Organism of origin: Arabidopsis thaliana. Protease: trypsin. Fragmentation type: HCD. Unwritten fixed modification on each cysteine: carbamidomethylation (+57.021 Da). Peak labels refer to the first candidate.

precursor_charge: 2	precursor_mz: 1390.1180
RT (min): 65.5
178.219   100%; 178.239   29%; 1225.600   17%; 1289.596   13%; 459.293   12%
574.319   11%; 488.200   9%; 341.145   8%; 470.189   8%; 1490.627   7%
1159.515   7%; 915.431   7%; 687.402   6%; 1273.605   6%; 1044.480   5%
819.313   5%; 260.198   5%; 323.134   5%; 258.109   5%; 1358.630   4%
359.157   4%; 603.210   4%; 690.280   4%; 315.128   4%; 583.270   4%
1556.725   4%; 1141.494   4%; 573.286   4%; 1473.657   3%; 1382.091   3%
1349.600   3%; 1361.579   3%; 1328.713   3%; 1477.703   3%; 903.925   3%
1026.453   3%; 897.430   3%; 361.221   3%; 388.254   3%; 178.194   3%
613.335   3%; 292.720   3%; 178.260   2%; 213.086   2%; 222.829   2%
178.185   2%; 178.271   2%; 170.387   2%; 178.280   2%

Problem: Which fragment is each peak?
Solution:
- 213.086: b2-H2O
- 260.198: y2
- 315.128: internal DAQ
- 341.145: b3-H2O
- 359.157: b3
- 388.254: y3
- 459.293: y4
- 470.189: b4-H2O
- 488.200: b4
- 574.319: y5
- 583.270: b5-H2O
- 603.210: internal PDNM[Oxidation]E
- 687.402: y6
- 897.430: b8-H2O
- 915.431: b8
- 1026.453: b9-H2O
- 1044.480: b9
- 1141.494: b10-H2O
- 1159.515: b10
- 1225.600: y11-CH4SO
- 1289.596: y11
- 1361.579: b12
- 1490.627: b13
- 1556.725: y14-CH4SO

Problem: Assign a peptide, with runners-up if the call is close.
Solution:
1. ETQELAKDEDMAEPDNM[Oxidation]EIDAQIK (prob. 99%)

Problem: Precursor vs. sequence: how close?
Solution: Calculated m/z 1390.1179 implies an error of +0.1 ppm.